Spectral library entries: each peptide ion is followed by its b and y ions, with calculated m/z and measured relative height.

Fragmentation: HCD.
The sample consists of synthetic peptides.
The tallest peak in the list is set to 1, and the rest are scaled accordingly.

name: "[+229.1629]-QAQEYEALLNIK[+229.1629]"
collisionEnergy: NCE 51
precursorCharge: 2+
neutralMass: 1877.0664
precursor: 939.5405
mass_to_charge: [358.229, 376.276, 429.266, 489.360, 557.324, 603.403, 686.367, 716.487, 849.430, 978.473, 1049.510]
rel: [1.00, 0.22, 0.45, 0.05, 0.39, 0.04, 0.43, 0.02, 0.17, 0.19, 0.05]
ion: ["b1", "y1", "b2", "y2", "b3", "y3", "b4", "y4", "b5", "b6", "b7"]

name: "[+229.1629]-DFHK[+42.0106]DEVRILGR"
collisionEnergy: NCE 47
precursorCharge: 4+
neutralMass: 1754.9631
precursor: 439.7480
mass_to_charge: [175.119, 232.140, 307.708, 345.197, 357.243, 400.219, 421.764, 457.732, 458.309, 479.277, 492.266, 522.253, 564.330, 629.324]
rel: [0.18, 0.12, 0.02, 1.00, 0.16, 0.02, 0.07, 0.08, 0.15, 0.04, 0.21, 0.01, 0.04, 0.05]
ion: ["y1", "y2", "y5(2+)", "b1", "y6(2+)", "b4(2+)", "y7(2+)", "b5(2+)", "y4", "y8(2+)", "b2", "b6(2+)", "y9(2+)", "b3"]

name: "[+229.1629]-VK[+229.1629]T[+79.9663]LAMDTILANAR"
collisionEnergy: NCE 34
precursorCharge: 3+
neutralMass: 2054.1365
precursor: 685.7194
mass_to_charge: [175.119, 246.156, 329.239, 343.752, 431.236, 434.259, 490.801, 526.320, 544.320, 591.840, 649.353, 657.404, 699.877, 756.419, 758.452, 812.961, 873.479, 1004.519, 1075.556, 1188.641]
rel: [0.13, 0.02, 0.07, 0.11, 0.05, 0.09, 0.04, 0.16, 0.06, 1.00, 0.08, 0.09, 0.05, 0.03, 0.19, 0.06, 0.08, 0.15, 0.11, 0.14]
ion: ["y1", "y2", "b1", "b2(2+)", "y4", "b3(2+)", "b4(2+)", "b5(2+)", "y5", "b6(2+)", "b7(2+)", "y6", "b8(2+)", "b9(2+)", "y7", "b10(2+)", "y8", "y9", "y10", "y11"]

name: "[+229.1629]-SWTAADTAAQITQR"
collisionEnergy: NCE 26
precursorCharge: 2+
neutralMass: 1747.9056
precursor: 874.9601
mass_to_charge: [175.119, 303.178, 317.202, 404.225, 503.282, 517.309, 604.329, 645.368, 675.366, 716.405, 746.403, 787.442, 861.430, 888.490, 962.478, 1003.517, 1033.515, 1074.554, 1104.552, 1145.591, 1232.611, 1246.639, 1345.695, 1432.718]
rel: [0.31, 0.04, 0.42, 0.12, 0.35, 0.04, 0.31, 0.08, 0.27, 0.08, 0.19, 0.12, 1.00, 0.92, 0.08, 0.15, 0.08, 0.15, 0.08, 0.15, 0.08, 0.15, 0.08, 0.08]
ion: ["y1", "y2", "b1", "y3", "b2", "y4", "b3", "y5", "b4", "y6", "b5", "y7", "b6", "y8", "b7", "y9", "b8", "y10", "b9", "y11", "b10", "y12", "b11", "y13"]

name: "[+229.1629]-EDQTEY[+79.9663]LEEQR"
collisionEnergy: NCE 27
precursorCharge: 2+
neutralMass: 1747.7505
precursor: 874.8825
mass_to_charge: [175.119, 303.178, 359.213, 432.220, 474.240, 602.298, 703.346, 832.389, 917.376, 1075.418, 1147.467, 1188.502, 1275.525, 1317.545, 1390.552, 1446.588, 1574.646]
rel: [0.33, 0.73, 0.33, 0.30, 1.00, 0.19, 0.14, 0.32, 0.16, 0.13, 0.13, 0.08, 0.14, 0.27, 0.14, 0.43, 0.18]
ion: ["y1", "y2", "b1", "y3", "b2", "b3", "b4", "b5", "y6", "b6", "y8", "b7", "y9", "b8", "y10", "b9", "b10"]

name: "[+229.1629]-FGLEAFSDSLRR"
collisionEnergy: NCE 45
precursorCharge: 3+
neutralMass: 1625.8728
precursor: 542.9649
mass_to_charge: [175.119, 222.656, 266.172, 323.685, 331.220, 367.201, 377.239, 434.260, 440.735, 444.304, 476.254, 531.336, 540.775, 547.344, 625.828, 646.363, 676.387, 733.395, 747.424, 880.464, 894.492, 951.501, 1080.543, 1096.551]
rel: [0.85, 0.02, 0.49, 0.03, 0.03, 0.03, 0.24, 0.85, 0.04, 0.02, 0.08, 0.09, 0.01, 0.76, 0.02, 0.02, 1.00, 0.05, 0.28, 0.02, 0.02, 0.01, 0.01, 0.03]
ion: ["y1", "y3(2+)", "y4(2+)", "y5(2+)", "y2", "y6(2+)", "b1", "b2", "y7(2+)", "y3", "y8(2+)", "y4", "y9(2+)", "b3", "y11(2+)", "y5", "b4", "y6", "b5", "y7", "b6", "y8", "y9", "b8"]